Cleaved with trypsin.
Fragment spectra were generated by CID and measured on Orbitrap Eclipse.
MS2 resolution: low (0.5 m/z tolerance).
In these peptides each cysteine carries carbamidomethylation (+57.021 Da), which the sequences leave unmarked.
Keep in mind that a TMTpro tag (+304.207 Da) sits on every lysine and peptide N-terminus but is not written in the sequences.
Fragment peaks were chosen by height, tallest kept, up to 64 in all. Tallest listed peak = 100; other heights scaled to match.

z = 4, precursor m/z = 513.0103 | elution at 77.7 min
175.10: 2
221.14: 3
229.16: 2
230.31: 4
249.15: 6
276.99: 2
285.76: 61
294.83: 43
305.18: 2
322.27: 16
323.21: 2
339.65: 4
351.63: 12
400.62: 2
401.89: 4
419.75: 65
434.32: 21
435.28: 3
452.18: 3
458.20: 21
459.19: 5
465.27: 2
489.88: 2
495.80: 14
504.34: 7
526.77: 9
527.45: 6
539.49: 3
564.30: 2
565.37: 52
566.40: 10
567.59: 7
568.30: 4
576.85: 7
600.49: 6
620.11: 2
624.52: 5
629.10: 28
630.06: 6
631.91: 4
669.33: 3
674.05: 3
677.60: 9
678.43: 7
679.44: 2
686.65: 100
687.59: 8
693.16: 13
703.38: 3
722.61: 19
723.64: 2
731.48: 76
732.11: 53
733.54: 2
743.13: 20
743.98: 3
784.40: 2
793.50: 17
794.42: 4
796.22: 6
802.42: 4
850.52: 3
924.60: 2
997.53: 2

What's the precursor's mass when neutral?
Computed: 2048.012 Da. Method: (m/z − 1.00728) × 4.

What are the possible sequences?
  EMLDGFHLVDEHFR (0.99)

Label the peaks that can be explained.
175.10 (y1) | 294.83 (y4²⁺) | 305.18 (y2-NH3) | 322.27 (y2) | 351.63 (y8³⁺) | 419.75 (y10³⁺) | 434.32 (b1) | 435.28 (b1 iso1) | 458.20 (y7²⁺ or y11³⁺) | 495.80 (y12³⁺) | 526.77 (y8²⁺) | 565.37 (b2) | 566.40 (b2 iso1) | 600.49 (y9²⁺) | 624.52 (b8²⁺) | 629.10 (y10²⁺) | 674.05 (b9²⁺) | 677.60 (y11-H2O²⁺) | 686.65 (y11²⁺) | 703.38 (y5) | 722.61 (b10-H2O²⁺) | 731.48 (b10²⁺) | 743.13 (y12²⁺) | 784.40 (y6-H2O) | 793.50 (b4) | 794.42 (b4 iso1) | 802.42 (y6) | 850.52 (b5) | 997.53 (b6)

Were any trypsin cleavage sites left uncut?
No site was missed.